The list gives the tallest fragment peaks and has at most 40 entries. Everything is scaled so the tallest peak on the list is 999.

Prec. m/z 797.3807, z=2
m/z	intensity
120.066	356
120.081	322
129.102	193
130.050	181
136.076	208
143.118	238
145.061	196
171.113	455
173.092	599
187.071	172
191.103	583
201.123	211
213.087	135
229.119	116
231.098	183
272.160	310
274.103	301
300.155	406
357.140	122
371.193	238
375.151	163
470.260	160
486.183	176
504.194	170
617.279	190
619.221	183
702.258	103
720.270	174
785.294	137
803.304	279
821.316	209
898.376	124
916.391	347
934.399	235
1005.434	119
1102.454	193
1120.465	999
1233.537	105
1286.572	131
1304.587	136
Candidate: SGETEDTTIADIAVAT - 0.99
Mods: none
Elemental formula: C65H108N16O30
Bonds covered: 14 of 15
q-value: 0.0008
Fragment assignments: 120.066 = y1; 143.118 = int(AV-CO); 145.061 = b2; 171.113 = int(AV); 173.092 = y2-H2O; 187.071 = int(GE); 191.103 = y2; 201.123 = int(DI-CO); 213.087 = int(ET-H2O); 229.119 = int(DI); 231.098 = int(ET); 272.160 = y3-H2O; 274.103 = b3; 300.155 = int(IAD); 357.140 = b4-H2O; 371.193 = int(ADIA); 375.151 = b4; 486.183 = b5-H2O; 504.194 = b5; 619.221 = b6; 702.258 = b7-H2O; 720.270 = b7; 803.304 = b8-H2O; 821.316 = b8; 916.391 = b9-H2O; 934.399 = b9; 1005.434 = b10; 1102.454 = b11-H2O; 1120.465 = b11; 1233.537 = b12; 1286.572 = b13-H2O; 1304.587 = b13

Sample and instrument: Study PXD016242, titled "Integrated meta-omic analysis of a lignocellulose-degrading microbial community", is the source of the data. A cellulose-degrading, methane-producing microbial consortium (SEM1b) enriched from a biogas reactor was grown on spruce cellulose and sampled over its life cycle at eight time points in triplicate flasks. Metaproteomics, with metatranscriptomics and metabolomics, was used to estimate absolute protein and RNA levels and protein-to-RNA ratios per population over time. Conditions of this sample: organism: SEM1b microbial consortium (Ruminiclostridium thermocellum, Coprothermobacter proteolyticus, Methanothermobacter thermautotrophicus and others); material: cells from culture; medium: spruce cellulose medium; time: 38 h. Proteins were cut into peptides with trypsin. MS2 spectra: HCD, acquired on Q Exactive.